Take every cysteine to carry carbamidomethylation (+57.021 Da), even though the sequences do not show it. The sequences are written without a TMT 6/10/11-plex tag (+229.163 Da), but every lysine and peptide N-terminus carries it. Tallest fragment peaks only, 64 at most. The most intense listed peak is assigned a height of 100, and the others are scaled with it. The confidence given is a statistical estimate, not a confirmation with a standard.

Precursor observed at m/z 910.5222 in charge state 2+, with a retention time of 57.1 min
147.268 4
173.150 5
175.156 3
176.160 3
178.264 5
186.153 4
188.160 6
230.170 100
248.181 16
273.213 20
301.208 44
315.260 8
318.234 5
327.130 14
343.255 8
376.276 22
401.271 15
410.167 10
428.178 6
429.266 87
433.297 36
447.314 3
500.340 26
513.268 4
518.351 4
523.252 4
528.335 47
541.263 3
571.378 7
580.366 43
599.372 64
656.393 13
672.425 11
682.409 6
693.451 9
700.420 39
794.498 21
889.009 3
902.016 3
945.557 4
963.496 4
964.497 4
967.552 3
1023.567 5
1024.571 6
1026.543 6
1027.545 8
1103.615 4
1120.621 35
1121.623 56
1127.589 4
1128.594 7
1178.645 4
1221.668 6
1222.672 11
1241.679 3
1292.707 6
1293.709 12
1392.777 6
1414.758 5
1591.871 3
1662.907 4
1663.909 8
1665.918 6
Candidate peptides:
#1 AQVATPGGDTIFGK: 99%
Mods: only the fixed ones | Molecular formula: C76[13C]8H136N18[15N]2O24 | Calculated mass: 1819.0245 Da | Backbone bonds with an ion: 11 of 13 | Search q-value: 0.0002 | Organism: Cricetulus griseus | Order not fixed by the main ion series: G7-D9
Peak annotations:
- whole tag, 230.170
- a(1)+, 273.213
- b(1)+, 301.208
- PGGD internal, 327.130
- y(1)+, 376.276
- a(2)+, 401.271
- PGGDT internal, 428.178
- b(2)+, 429.266
- y(2)+, 433.297
- a(3)+, 500.340
- b(3)+, 528.335
- PGGDTI internal, 541.263
- a(4)+, 571.378
- y(3)+, 580.366
- b(4)+, 599.372
- a(5)+, 672.425
- b(5)-H2O+, 682.409
- y(4)+, 693.451
- b(5)+, 700.420
- y(5)+, 794.498
- y(8)+, 1023.567
- b(9)+, 1026.543
- b(9)+ 13C, 1027.545
- y(9)+, 1120.621
- b(10)+, 1127.589
- y(10)+, 1221.668
- b(11)-H2O+, 1222.672
- y(11)+, 1292.707

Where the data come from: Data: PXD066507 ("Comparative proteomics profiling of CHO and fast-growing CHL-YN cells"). Species sampled: Cricetulus griseus. Recorded for this sample: tmt channels: CHO-K1-IgG cells, CHL-YN-IgG cells, lung tissue (triplicates); fraction: 12. Digestion enzyme: trypsin. The measurements used Orbitrap Fusion Lumos as the mass spectrometer and HCD for fragmentation.